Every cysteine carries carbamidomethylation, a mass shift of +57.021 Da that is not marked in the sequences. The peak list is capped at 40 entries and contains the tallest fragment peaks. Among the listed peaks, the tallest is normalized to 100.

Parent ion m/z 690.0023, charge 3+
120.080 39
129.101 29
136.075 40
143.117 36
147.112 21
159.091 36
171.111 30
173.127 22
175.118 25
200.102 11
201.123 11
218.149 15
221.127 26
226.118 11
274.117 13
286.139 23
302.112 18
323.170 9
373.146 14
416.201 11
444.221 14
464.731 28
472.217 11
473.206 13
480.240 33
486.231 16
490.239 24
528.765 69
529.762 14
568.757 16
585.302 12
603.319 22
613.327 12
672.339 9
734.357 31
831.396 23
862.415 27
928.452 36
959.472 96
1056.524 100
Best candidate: VADWLAQNNPPQMLWER
Match confidence: 99%
Formula: C93H138N26O26S; Calculated mass: 2066.9996 Da; Precursor mass error: -7.0 ppm; Explained intensity: 66%; Backbone bonds with an ion: 11 of 16; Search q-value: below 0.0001; From protein: Centrosomal protein of 170 kDa (CEP170, Q5SW79); Position in protein: 333-349; Taxon: Homo sapiens; Observed mass: 2066.985 Da; Stretches of unproven order: V1-A2, A6-N9, W15-E16
Fragment assignments:
175.12 y1 +R
490.24 y3 +WE
603.32 y4 +L
734.36 y5 +M
862.42 y6 +Q
959.47 y7 +P
480.24 y7^2
1056.52 y8 +P
528.77 y8^2
171.11 b2 +VA
286.14 b3 +D
472.22 b4 +W
585.30 b5 +L
473.21 y3-NH3
143.12 a2
444.22 a4
200.10 internal-AQ
226.12 internal-PQ
274.12 internal-DW-CO
302.11 internal-DW
323.17 internal-PPQ
373.15 internal-ADW
486.23 internal-ADWL
159.09 immonium W

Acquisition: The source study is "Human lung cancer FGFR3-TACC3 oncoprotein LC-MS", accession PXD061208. The biological source of the sample is Homo sapiens. Experimental condition: strain: A549; material: cell lysate immunoprecipitate; extract: anti-FLAG immunoprecipitation. Peptides were produced with trypsin as the protease. Tandem mass spectra were obtained on Orbitrap Exploris 480 by means of HCD fragmentation.